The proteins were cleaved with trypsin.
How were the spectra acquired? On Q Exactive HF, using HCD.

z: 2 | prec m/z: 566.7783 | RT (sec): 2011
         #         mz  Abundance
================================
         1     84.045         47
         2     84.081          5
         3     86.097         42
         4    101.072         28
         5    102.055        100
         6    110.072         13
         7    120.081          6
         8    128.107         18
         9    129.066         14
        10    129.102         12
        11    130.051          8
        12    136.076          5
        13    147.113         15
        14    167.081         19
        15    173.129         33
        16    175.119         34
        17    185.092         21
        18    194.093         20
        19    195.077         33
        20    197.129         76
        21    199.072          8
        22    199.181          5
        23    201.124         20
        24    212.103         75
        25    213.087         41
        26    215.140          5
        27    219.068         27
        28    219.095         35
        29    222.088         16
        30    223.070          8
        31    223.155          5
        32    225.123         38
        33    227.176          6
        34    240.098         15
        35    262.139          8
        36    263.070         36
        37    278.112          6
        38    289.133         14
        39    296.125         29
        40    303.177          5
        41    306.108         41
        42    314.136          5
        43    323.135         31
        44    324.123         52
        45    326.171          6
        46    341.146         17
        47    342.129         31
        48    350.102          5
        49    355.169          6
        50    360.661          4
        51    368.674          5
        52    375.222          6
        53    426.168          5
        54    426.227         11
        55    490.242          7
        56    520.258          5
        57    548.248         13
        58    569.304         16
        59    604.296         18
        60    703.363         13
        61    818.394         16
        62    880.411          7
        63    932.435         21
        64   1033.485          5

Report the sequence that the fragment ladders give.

Precursor at m/z 566.7783 and 2+, hence neutral mass 1131.542 Da.

y ions: C-terminus first, starting mass water plus a proton (19.018):
y1 147.113: +128.095 = K
y2 262.139: +115.026 = D
y3 375.222: +113.083 = L/I
y5 604.296: +229.074 = possibly D + N
y6 703.363: +99.067 = V
y7 818.394: +115.031 = D
y8 932.435: +114.041 = N
y9 1033.485: +101.050 = T
From the last y ion to the intact peptide (MH+): 99.06 = V

These steps get as far as VTNDV(229.074 Da)LDK, leaving the gaps open. Leu and Ile weigh the same, so both are written L.

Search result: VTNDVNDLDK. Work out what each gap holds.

ND weighs 229.070, for the gap of 229.074.
The peptide's calculated mass is 1131.541 Da.

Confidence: 99%
Identified fragments:
- imm. K-NH3, 84.081
- imm. L/I, 86.097
- y1-H2O, 129.102
- y1, 147.113
- a2, 173.129
- b2, 201.124
- y2, 262.139
- y3, 375.222
- y5, 604.296
- y6, 703.363
- y7, 818.394
- y8, 932.435
- y9, 1033.485